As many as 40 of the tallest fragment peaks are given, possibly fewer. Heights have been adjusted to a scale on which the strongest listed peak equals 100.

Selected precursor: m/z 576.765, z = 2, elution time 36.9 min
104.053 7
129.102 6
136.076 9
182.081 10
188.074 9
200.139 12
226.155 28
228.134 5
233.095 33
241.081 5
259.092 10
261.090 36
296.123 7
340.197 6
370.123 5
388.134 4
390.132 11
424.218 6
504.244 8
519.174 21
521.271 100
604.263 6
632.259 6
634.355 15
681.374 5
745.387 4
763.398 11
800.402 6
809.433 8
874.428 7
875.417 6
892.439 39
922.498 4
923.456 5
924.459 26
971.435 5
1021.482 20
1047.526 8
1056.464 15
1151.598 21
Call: MEEEIPKNY (confident)
Chemical formula: C50H77N11O18S; Theoretical neutral mass: 1151.5169 Da; Intensity explained: 76%; Cleavages seen: 8 of 8; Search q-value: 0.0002; Protein: Transformation/transcription domain-associated protein (TRRAP, Q9Y4A5); Position in protein: 1736-1744; Measured neutral mass: 1151.515 Da
Matched peaks: 104.053 -> imm. M, 136.076 -> imm. Y, 182.081 -> y1, 226.155 -> internal-PK, 233.095 -> a2, 241.081 -> internal-EE-H2O, 259.092 -> internal-EE, 261.090 -> b2, 296.123 -> y2, 340.197 -> internal-PKN, 370.123 -> internal-EEE-H2O, 388.134 -> internal-EEE, 390.132 -> b3, 424.218 -> y3, 504.244 -> y4-NH3, 519.174 -> b4, 521.271 -> y4, 604.263 -> a5, 632.259 -> b5, 634.355 -> y5, 745.387 -> y6-H2O, 763.398 -> y6, 874.428 -> y7-H2O, 875.417 -> y7-NH3, 892.439 -> y7, 1021.482 -> y8

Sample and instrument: Taxonomy: Homo sapiens. Recorded for this sample: strain: C8166; material: T cell line cells; treatment: HIV-1 IIIB infection; extract: HLA class I-bound peptides (W6/32 immunoprecipitation). Digestion: none; peptides measured without protease treatment. For these measurements the instrument was Orbitrap Fusion Lumos.